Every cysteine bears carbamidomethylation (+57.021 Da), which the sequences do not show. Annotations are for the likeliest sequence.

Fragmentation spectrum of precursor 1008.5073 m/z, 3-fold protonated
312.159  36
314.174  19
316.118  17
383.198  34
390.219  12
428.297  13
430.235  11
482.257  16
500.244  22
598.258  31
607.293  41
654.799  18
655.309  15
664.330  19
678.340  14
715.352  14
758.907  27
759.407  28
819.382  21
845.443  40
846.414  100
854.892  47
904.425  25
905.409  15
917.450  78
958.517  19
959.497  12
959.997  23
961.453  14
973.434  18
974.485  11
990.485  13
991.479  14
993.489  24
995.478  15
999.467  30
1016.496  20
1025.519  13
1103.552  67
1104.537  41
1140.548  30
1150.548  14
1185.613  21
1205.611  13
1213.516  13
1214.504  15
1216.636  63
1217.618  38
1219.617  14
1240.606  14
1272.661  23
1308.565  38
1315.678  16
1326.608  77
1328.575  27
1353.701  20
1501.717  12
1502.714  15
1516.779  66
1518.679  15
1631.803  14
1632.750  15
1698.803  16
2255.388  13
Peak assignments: 390.219 -> y3, 846.414 -> y7, 917.450 -> y8, 1016.496 -> y9, 1103.552 -> y10, 1216.636 -> y11, 1315.678 -> y12, 1213.516 -> b11, 1326.608 -> b12, 819.382 -> b15^2+, 854.892 -> b16^2+, 904.425 -> b17^2+, 500.244 -> y9-17^2+, 598.258 -> b11-18^2+, 654.799 -> b12-18^2+, 995.478 -> b19-18^2+, 312.159 -> int(PVD), 383.198 -> int(PVDA)
Top hit: ESGGHHYVNMTLPVDAVISVAPEETWGK, fairly high, 90%
Modifications: none; Formula: C134H203N35O43S; Mass error: +16.7 ppm; Protein: Ufm1-specific protease 2 (UFSP2, Q9NUQ7); Position in protein: 137-164; Neutral mass: 3022.500 Da

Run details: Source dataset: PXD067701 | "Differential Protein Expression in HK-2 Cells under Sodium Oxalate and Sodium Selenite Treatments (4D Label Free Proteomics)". Source organism: Homo sapiens. Sample details: strain: HK-2; material: cells. Protease: trypsin. Peptides were fragmented with HCD and the spectra were recorded on Q Exactive.